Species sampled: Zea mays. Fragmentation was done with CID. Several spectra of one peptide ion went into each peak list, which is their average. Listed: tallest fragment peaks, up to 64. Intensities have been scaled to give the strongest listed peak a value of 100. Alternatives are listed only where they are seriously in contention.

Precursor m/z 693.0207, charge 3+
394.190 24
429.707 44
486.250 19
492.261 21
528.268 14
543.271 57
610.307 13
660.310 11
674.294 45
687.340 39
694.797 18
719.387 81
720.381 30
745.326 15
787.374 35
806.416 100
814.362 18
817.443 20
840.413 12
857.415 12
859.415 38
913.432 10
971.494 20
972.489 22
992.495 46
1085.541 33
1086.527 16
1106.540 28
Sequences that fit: {"LNHGHDIAINWSGGLHHAK": "90%"}
Mods: none; Molecular formula: C92H137N31O25; Calculated monoisotopic mass: 2076.0402 Da; Share of listed intensity explained: 80%; Backbone bonds with an ion: 8 of 18; Order taken from the database: L1-D6, G13-L15, H16-K19
Ions assigned: b7^2+ at 394.190; b8^2+ at 429.707; b9^2+ at 486.250; y4 at 492.261; b10^2+ at 543.271; y11^2+ at 610.307; b6 at 674.294; p-NH3^3+ at 687.340; y7 at 719.387; y7 isotope at 720.381; b7 at 787.374; y8 at 806.416; b9 at 971.494; b9 isotope at 972.489; y9 at 992.495; b10 at 1085.541; b10 isotope at 1086.527; y10 at 1106.540